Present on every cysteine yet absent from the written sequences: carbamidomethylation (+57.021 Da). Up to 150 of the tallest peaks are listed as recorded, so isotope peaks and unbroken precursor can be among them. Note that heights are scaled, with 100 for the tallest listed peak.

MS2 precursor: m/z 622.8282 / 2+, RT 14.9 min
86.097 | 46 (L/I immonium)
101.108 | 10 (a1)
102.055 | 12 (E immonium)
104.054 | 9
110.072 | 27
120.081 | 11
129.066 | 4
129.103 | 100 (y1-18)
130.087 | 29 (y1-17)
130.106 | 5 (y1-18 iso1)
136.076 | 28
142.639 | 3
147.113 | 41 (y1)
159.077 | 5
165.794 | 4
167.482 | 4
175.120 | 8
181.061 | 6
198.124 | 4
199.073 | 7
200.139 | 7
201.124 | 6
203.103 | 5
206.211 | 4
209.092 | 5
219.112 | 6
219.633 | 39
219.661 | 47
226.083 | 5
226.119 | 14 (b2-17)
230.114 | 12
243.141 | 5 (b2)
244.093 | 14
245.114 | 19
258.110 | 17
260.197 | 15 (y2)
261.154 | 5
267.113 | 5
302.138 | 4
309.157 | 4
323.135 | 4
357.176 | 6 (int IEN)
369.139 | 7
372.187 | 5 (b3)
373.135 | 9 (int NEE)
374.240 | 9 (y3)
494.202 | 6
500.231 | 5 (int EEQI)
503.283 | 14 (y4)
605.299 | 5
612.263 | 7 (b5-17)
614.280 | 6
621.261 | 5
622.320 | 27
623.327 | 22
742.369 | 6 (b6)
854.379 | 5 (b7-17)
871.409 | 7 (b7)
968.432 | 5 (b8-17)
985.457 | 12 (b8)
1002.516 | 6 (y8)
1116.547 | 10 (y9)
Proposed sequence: KNEEQIENIK
Conf.: near certain, 99%
Share of listed intensity explained: 49% | Cleavages seen: 7 of 9 | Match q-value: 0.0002 | Stretches of unproven order: E4-I6

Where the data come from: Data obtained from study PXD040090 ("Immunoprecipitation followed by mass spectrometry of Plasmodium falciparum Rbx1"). Biological source: Plasmodium falciparum 3D7. Proteolytic enzyme: trypsin. For these measurements the instrument was Q Exactive HF and fragmentation was done by HCD.